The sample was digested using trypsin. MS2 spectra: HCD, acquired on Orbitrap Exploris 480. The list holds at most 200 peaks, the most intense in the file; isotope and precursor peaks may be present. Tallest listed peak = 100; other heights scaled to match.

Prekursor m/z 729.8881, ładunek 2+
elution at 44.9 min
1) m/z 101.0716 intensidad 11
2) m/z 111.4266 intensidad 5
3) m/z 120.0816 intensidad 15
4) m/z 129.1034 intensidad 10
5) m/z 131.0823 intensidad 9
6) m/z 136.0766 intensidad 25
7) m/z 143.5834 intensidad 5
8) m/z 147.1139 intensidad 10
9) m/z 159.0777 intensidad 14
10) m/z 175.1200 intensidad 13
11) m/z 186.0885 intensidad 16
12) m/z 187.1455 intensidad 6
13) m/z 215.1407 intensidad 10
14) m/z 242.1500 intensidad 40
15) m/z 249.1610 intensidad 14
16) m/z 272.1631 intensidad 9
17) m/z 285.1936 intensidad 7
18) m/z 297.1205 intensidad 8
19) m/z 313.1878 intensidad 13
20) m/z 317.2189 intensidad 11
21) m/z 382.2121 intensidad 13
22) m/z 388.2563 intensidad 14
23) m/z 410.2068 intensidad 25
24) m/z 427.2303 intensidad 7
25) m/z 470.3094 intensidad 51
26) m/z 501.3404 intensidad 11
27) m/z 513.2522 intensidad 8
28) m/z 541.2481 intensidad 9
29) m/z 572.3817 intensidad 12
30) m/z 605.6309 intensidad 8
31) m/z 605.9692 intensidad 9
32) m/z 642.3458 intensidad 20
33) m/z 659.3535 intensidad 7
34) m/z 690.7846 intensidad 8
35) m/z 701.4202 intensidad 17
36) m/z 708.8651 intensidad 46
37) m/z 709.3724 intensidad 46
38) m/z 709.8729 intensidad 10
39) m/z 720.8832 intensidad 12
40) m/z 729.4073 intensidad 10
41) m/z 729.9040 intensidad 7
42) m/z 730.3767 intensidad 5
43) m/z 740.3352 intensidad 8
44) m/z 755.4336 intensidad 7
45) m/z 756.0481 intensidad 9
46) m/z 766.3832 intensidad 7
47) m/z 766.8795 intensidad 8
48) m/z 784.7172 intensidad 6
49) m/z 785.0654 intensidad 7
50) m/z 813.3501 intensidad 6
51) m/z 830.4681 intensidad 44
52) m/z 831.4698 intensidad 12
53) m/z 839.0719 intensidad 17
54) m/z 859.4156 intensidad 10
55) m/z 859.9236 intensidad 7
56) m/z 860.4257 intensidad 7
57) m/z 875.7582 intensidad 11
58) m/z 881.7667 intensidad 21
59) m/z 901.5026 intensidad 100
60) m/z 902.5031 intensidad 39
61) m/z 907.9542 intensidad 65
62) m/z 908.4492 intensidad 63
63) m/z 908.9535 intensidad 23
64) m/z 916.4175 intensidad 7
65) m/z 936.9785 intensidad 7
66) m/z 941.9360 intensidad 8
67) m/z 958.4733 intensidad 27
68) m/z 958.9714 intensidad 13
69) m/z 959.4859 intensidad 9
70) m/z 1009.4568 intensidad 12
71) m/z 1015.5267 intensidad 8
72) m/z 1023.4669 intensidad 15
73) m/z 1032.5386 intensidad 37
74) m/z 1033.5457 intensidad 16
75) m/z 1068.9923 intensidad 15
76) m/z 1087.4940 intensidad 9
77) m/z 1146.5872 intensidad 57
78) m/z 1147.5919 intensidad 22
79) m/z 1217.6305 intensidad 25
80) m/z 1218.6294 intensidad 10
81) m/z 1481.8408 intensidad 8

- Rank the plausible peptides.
  AGLANMAEEALAGLK
Probability correct: 0.99

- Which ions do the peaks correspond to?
  147.1139 -> y1, 317.2189 -> y3, 388.2563 -> y4, 501.3404 -> y5, 572.3817 -> y6, 701.4202 -> y7, 830.4681 -> y8, 901.5026 -> y9, 1032.5386 -> y10, 1146.5872 -> y11, 1217.6305 -> y12, 242.1500 -> b3, 313.1878 -> b4, 427.2303 -> b5, 129.1034 -> y1-H2O, 1015.5267 -> y10-NH3, 410.2068 -> b5-NH3, 541.2481 -> b6-NH3, 740.3352 -> b8-H2O, 101.0716 -> a2, 285.1936 -> a4, 720.8832 -> prec-H2O++, 186.0885 -> internal AN, 831.4698 -> y8 isotope, 902.5031 -> y9 isotope, 1033.5457 -> y10 isotope, 1147.5919 -> y11 isotope, 1218.6294 -> y12 isotope

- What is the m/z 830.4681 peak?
  The peak at m/z 830.4681 is assigned to y8, which represents the last 8 residues (EEALAGLK), charge 1+.

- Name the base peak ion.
  That peak, m/z 901.5026, is y9: the last 9 residues (AEEALAGLK), charge 1+.

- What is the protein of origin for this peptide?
  Uncharacterized protein (SAMN02745219_03056, A0A1M6L4V5, Desulfofundulus thermosubterraneus), residues 20 to 34.